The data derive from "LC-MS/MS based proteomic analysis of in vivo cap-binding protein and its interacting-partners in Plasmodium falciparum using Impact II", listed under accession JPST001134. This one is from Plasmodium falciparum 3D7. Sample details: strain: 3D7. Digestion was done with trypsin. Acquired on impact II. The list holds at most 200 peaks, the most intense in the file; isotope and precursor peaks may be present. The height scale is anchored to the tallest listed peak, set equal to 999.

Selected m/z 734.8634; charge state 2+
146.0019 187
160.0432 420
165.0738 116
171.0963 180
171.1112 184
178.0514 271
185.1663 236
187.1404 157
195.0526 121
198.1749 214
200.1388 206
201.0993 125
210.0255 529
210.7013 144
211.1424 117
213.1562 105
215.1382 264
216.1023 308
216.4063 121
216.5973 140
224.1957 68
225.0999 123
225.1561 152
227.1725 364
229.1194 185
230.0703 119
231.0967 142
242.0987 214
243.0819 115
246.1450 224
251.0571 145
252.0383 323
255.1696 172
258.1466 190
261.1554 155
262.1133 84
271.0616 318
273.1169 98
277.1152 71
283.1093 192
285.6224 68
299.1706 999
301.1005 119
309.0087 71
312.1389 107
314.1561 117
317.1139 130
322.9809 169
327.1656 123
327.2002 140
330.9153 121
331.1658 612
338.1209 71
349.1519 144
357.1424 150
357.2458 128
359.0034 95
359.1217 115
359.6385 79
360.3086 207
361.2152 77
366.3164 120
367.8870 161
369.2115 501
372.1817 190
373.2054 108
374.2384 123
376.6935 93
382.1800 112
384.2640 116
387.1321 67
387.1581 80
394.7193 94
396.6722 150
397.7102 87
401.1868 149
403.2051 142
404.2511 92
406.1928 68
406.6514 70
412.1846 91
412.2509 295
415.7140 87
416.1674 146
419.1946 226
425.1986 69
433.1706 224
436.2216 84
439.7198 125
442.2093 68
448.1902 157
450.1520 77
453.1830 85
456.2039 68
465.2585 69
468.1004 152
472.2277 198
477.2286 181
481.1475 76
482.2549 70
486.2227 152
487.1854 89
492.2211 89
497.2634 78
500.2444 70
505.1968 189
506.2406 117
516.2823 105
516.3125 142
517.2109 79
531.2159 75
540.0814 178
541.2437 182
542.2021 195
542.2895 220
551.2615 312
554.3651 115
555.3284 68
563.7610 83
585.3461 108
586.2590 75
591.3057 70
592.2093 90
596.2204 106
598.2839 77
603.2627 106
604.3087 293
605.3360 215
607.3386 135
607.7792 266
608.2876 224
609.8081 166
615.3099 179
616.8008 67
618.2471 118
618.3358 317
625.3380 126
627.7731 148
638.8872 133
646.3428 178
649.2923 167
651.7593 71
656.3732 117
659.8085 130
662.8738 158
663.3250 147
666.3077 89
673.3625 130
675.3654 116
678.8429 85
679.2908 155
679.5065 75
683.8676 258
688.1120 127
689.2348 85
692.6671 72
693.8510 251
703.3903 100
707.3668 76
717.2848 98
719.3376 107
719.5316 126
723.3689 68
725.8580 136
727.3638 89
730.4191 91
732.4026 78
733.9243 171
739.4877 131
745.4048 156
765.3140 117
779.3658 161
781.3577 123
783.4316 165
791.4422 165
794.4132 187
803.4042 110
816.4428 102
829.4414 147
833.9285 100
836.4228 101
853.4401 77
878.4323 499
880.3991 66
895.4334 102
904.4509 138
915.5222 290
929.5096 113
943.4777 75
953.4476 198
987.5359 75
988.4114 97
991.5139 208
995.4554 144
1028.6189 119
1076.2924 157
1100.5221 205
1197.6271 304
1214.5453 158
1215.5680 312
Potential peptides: unassigned
Observed mass: 1467.712 Da